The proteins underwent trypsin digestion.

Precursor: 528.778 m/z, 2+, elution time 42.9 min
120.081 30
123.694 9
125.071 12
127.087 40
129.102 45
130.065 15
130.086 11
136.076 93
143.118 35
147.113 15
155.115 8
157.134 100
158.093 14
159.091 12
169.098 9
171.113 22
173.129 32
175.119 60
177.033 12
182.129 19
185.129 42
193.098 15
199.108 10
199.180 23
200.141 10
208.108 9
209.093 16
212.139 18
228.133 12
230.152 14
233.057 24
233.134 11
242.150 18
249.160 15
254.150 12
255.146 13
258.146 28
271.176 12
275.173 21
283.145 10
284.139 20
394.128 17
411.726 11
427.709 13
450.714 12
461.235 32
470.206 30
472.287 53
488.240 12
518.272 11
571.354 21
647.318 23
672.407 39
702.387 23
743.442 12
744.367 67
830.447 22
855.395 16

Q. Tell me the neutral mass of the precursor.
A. Computed: 1055.541 Da. Method: (m/z − 1.00728) × 2.

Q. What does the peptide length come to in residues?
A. 9 residues in total.

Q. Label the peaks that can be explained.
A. 147.113 = y1 +K | 275.173 = y2 +Q | 461.235 = y4 +AD | 647.318 = y5 +W | 744.367 = y6 +P | 185.129 = b2 +AL | 129.102 = y1-H2O | 130.086 = y1-NH3 | 258.146 = y2-NH3 | 855.395 = y7-NH3 | 427.709 = y7-H2O 2+ | 157.134 = a2 | 470.206 = int(PWAD) | 159.091 = imm W

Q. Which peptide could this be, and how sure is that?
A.
- ALQPWADQK: confident, 99%

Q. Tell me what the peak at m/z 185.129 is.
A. Peak m/z 185.129 -> b2: the first 2 residues (AL), charge 1+.

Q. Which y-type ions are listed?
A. y1, y2, y4, y5 and y6.

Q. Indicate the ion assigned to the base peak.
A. m/z 157.134 represents a2, namely the first 2 residues (AL), charge 1+, minus CO.

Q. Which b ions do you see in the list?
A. b2.